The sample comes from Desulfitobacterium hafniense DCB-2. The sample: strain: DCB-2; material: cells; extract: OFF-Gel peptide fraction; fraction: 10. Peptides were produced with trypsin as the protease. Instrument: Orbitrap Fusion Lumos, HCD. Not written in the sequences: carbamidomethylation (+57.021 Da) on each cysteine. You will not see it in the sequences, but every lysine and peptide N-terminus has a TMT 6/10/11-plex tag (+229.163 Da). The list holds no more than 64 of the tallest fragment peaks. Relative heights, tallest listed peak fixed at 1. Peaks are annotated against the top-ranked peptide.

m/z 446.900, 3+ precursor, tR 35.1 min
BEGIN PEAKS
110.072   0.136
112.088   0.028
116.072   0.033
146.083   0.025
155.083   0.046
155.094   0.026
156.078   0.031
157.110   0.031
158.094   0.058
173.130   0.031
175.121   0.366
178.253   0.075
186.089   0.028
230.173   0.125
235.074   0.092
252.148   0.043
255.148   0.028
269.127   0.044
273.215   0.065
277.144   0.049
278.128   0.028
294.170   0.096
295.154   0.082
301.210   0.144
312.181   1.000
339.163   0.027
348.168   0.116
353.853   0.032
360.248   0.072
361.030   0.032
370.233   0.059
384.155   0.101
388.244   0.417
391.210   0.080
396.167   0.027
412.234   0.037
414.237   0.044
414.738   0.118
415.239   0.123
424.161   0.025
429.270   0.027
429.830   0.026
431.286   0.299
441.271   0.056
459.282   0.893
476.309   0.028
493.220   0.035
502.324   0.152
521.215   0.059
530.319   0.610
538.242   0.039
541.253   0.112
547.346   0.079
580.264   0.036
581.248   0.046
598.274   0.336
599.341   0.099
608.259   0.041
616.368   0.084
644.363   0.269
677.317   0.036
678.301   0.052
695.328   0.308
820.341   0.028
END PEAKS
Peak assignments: y1 at 175.121, y2 at 312.181, y4 at 541.253, y5 at 598.274, y6 at 695.328, y6^2+ at 348.168, b1 at 301.210, b2 at 388.244, b3 at 459.282, b4 at 530.319, b5 at 644.363, y1-H2O at 157.110, y1-NH3 at 158.094, y2-H2O at 294.170, y2-NH3 at 295.154, y5-H2O at 580.264, y5-NH3 at 581.248, y6-H2O at 677.317, y6-NH3 at 678.301, y6-H2O^2+ at 339.163, b2-H2O at 370.233, b3-H2O at 441.271, a1 at 273.215, a2 at 360.248, a3 at 431.286, a4 at 502.324, a5 at 616.368, internal PG at 155.083, internal AN at 186.089, internal NPG at 269.127, internal PGND at 384.155, internal GNDH at 424.161, internal PGNDH at 521.215, H immonium at 110.072, R-NH3 immonium at 112.088, tag ion at 230.173
Sequence: ASAANPGNDHR (0.99)
Modifications: only the fixed ones | Share of listed intensity explained: 83% | Bonds covered: 9 of 10 | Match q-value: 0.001 | From protein: Glutamine synthetase catalytic region (Dhaf_0922, B8FY98) | Precursor neutral mass: 1337.678 Da | Residues the ladder does not order: N8-D9